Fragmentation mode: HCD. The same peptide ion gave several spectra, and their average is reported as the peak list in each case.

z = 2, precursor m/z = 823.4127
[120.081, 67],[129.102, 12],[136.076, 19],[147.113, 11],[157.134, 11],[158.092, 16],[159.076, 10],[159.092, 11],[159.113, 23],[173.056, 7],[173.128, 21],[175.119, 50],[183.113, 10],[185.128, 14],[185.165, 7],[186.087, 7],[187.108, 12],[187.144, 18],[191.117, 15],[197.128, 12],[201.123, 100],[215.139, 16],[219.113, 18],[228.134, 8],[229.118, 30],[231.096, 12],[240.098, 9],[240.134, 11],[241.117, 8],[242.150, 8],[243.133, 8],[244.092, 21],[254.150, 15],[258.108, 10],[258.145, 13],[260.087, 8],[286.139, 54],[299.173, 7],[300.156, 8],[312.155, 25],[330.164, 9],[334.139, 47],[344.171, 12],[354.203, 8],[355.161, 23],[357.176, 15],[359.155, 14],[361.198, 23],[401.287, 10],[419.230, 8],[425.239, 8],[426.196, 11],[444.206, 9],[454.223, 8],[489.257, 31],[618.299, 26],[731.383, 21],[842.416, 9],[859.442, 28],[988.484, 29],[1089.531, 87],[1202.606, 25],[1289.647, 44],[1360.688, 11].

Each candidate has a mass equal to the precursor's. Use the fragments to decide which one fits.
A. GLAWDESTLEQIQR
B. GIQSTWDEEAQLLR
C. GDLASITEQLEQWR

GDLASITEQLEQWR, labeled C.

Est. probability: 0.99
Identified fragments:
| m/z | ion |
|---|---|
| 175.119 | y1+ |
| 361.198 | y2+ |
| 489.257 | y3+ |
| 618.299 | y4+ |
| 731.383 | y5+ |
| 859.442 | y6+ |
| 988.484 | y7+ |
| 1089.531 | y8+ |
| 1202.606 | y9+ |
| 1289.647 | y10+ |
| 1360.688 | y11+ |
| 173.056 | b2+ |
| 286.139 | b3+ |
| 357.176 | b4+ |
| 444.206 | b5+ |
| 158.092 | y1-NH3+ |
| 344.171 | y2-NH3+ |
| 842.416 | y6-NH3+ |
| 426.196 | b5-H2O+ |
| 258.145 | a3+ |
| 157.134 | int(LA-CO) |
| 159.076 | int(AS) |
| 173.128 | int(SI-CO) |
| 183.113 | int(SI-H2O) |
| 185.128 | int(LA) |
| 187.144 | int(IT-CO) |
| 197.128 | int(IT-H2O) |
| 201.123 | int(SI) |
| 215.139 | int(IT) |
| 229.118 | int(DL) |
| 231.096 | int(TE) |
| 240.098 | int(EQ-H2O) |
| 242.150 | int(QL) |
| 243.133 | int(LE) |
| 258.108 | int(EQ) |
| 300.156 | int(DLA) |
| 359.155 | int(TEQ) |
| 159.092 | imm. W |